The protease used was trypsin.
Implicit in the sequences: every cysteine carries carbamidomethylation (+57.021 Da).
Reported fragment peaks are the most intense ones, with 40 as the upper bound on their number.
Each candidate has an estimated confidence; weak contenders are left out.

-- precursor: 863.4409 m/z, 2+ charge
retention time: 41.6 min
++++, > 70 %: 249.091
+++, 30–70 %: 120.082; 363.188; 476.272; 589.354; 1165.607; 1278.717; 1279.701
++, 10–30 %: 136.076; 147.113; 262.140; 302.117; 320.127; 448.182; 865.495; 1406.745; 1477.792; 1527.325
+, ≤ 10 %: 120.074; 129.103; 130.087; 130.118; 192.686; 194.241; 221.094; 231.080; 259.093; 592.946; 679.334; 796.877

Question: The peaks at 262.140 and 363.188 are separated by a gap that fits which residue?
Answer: The gap amounts to 101.048; the matching residue is threonine (T) at residue mass 101.048.

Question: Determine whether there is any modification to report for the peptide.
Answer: Yes, namely oxidation on M1.

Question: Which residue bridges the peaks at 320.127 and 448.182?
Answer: A residue mass of 128.059, that of glutamine (Q), matches the observed gap of 128.055.

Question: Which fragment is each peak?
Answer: y1-H2O = 129.103, y1-NH3 = 130.087, imm Y = 136.076, y1 = 147.113, a2 = 221.094, b2-H2O = 231.080, b2 = 249.091, y2 = 262.140, b3-H2O = 302.117, b3 = 320.127, y3 = 363.188, b4 = 448.182, y4 = 476.272, y5 = 589.354, y7 = 865.495, y10 = 1165.607, y12 = 1406.745, y13 = 1477.792

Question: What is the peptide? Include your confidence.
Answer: M(ox)TAQLDNAYILLTDK (confidence 99%)

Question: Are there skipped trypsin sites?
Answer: The peptide contains none.